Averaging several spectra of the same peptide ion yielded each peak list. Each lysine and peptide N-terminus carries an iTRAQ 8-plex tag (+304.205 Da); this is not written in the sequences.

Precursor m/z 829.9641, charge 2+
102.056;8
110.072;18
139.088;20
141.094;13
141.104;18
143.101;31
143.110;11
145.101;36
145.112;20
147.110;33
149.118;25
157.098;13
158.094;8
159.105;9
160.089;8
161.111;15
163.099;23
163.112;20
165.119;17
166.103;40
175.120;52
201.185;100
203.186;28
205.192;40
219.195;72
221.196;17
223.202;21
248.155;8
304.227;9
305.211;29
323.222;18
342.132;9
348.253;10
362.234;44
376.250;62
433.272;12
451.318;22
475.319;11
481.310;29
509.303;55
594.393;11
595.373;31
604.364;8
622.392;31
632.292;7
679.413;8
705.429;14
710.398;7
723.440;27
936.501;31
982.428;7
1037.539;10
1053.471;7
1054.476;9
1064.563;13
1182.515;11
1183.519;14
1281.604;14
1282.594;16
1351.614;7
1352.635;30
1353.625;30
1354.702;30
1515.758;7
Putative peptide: GFITPEDGSK, 0.99
Calculated monoisotopic mass: 1657.9137 Da
Backbone bonds with an ion: 7 of 9
Protein match: Cold shock-like protein CspE (cspE, P0A972)
Organism: Escherichia coli
Order not fixed by the main ion series: P5-E6, G8-S9
What each peak is:
m/z 509.303: b2
m/z 362.234: b1
m/z 622.392: b3
m/z 595.373: y3
m/z 936.501: y6
m/z 481.310: a2
m/z 305.211: whole tag
m/z 723.440: b4
m/z 451.318: y1
m/z 705.429: b4-H2O
m/z 1064.563: b7
m/z 594.393: a3
m/z 1037.539: y7
m/z 342.132: internal-PED
m/z 604.364: b3-H2O
m/z 102.056: imm. E
m/z 710.398: y4

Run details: The sample is from Escherichia coli. Fragmentation by HCD.